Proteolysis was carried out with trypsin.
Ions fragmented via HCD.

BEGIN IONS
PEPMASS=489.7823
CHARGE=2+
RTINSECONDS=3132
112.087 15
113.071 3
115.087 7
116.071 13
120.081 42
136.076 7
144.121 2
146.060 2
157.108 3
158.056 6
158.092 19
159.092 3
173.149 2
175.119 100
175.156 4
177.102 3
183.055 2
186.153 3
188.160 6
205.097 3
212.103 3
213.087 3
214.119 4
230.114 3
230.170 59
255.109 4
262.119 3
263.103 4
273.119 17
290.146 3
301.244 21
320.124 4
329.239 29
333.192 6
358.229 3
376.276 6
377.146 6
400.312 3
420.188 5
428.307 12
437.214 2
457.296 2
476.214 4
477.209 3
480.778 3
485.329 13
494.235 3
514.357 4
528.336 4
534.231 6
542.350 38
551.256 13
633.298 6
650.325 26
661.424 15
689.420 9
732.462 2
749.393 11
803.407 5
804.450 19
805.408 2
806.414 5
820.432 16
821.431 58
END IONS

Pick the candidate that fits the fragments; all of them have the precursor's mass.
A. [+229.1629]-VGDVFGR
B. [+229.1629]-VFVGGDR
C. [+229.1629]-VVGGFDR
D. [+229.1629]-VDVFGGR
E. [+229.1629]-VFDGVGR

C fits best.

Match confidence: almost certain, 99%
Assignments:
- 112.087: R-NH3 immonium
- 120.081: F immonium
- 157.108: y1-H2O
- 158.092: y1-NH3
- 175.119: y1
- 177.102: GF-CO internal
- 205.097: GF internal
- 214.119: VGG internal
- 230.170: cleaved tag
- 262.119: GGF internal
- 263.103: FD internal
- 273.119: y2-NH3
- 290.146: y2
- 301.244: a1
- 320.124: GFD internal
- 329.239: b1
- 377.146: GGFD internal
- 400.312: a2
- 420.188: y3-NH3
- 428.307: b2
- 437.214: y3
- 477.209: y4-NH3
- 480.778: precursor-H2O^2+
- 485.329: b3
- 494.235: y4
- 514.357: a4
- 534.231: y5-NH3
- 542.350: b4
- 551.256: y5
- 633.298: y6-NH3
- 650.325: y6
- 661.424: a5
- 689.420: b5
- 804.450: b6